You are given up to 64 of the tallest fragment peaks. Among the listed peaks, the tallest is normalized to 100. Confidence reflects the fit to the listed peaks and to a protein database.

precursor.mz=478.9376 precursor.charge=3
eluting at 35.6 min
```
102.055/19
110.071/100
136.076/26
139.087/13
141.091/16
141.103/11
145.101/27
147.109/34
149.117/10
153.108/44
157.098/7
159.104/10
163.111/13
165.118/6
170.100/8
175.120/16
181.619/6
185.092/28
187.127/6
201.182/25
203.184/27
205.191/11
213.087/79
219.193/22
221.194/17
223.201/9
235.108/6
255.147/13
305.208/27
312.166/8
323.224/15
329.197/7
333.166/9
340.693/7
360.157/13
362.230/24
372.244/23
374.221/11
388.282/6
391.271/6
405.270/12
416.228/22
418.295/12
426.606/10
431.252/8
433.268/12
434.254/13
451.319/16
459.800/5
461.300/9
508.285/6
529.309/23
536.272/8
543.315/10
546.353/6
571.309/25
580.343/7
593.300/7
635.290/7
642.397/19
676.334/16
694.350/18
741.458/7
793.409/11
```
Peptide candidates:
- (itraq8)-GC(pam)GTVLLSGPR: more likely than not, 75%
Measured neutral mass: 1433.791 Da
Assigned peaks: 175.12 is y1 | 255.15 is y2-NH3 | 312.17 is y3-NH3 | 329.20 is y3 | 362.23 is b1 | 416.23 is y4 | 508.29 is a2 | 529.31 is y5 | 536.27 is b2 | 593.30 is b3 | 642.40 is y6 | 676.33 is b4-H2O | 694.35 is b4 | 741.46 is y7 | 793.41 is b5

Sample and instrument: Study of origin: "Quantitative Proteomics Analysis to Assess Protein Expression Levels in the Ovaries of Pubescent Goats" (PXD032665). Taxon: Capra hircus. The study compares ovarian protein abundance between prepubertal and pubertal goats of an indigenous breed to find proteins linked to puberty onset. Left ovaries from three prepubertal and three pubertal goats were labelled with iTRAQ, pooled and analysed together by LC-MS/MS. Recorded for this sample: strain: Anhui white goat; material: ovary; itraq mix: prepubertal and pubertal ovaries. The sample was digested using trypsin. Analysis was carried out on Q Exactive HF.